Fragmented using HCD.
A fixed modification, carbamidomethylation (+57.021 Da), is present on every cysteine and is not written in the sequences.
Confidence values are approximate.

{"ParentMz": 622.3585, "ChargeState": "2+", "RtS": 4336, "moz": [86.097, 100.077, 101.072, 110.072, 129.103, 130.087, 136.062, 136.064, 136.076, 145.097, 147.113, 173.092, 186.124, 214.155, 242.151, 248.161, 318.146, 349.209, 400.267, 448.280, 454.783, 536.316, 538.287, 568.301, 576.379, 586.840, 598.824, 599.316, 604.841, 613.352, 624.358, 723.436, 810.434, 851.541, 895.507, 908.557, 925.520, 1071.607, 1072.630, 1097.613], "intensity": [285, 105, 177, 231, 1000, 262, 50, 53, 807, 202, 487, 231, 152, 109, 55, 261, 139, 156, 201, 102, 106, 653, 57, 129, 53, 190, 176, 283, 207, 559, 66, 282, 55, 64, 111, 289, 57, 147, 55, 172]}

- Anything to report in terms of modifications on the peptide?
  No modifications to list.

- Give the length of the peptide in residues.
  11 residues long.

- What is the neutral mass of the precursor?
  The m/z less the proton mass (1.00728), all multiplied by 2, is 1242.702 Da.

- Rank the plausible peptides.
  ATYGKFKVTTK, probability 99%

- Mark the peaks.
  129.103 y1-18; 130.087 y1-17; 136.076 Imm-Y; 145.097 a2; 147.113 y1; 173.092 b2; 186.124 GK internal; 248.161 y2; 318.146 b3-18; 349.209 y3; 448.280 y4; 454.783 y8(2+); 536.316 y9(2+); 576.379 y5; 586.840 y10(2+); 613.352 parent-18(2+); 723.436 y6; 851.541 y7; 895.507 b8; 908.557 y8; 1071.607 y9; 1097.613 b10

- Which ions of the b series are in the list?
  b2, b8 and b10.

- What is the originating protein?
  Tyrosine-protein phosphatase non-receptor type 14 (PTPN14, Q15678), residues 1033 to 1043.

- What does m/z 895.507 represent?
  m/z 895.507 = b8; the first 8 residues (ATYGKFKV), charge 1+.

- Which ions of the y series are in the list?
  y1, y2, y3, y4, y5, y6, y7, y8, y9 and y10.